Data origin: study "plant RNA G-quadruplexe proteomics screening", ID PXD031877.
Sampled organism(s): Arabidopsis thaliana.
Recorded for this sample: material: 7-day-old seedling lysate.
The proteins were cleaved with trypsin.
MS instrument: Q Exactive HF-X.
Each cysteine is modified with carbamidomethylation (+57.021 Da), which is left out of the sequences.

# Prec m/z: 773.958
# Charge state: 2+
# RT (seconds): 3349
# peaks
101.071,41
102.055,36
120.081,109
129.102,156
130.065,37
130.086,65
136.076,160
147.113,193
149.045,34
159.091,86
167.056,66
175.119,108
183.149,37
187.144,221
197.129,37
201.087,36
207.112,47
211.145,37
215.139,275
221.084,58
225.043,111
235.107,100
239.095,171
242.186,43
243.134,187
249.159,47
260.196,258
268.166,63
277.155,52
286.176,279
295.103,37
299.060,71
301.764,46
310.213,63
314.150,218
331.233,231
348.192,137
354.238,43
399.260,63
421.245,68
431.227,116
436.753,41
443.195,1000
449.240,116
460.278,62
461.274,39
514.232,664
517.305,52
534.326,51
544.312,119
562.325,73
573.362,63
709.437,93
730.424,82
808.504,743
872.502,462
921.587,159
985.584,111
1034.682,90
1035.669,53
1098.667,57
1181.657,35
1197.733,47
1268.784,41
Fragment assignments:
y1: 175.119
y7: 872.502
y7^2+: 436.753
y8: 985.584
y9: 1098.667
b2: 215.139
b3: 286.176
b4: 449.240
b5: 562.325
y7-CH4SO: 808.504
y8-CH4SO: 921.587
y10-CH4SO: 1197.733
b2-H2O: 197.129
b3-H2O: 268.166
b4-H2O: 431.227
b5-H2O: 544.312
a2: 187.144
a4: 421.245
a5: 534.326
internal PIV: 310.213
internal LAY: 348.192
internal LAYL: 461.274
Imm-Q: 101.071
Imm-Y: 136.076
Proposed peptide: TLAYLLPIVQLM[Oxidation]R - almost certain
Calculated monoisotopic mass: 1545.8953 Da; Intensity explained: 42%; Measured neutral mass: 1545.901 Da; Stretches of unproven order: T1-L2, P7-M12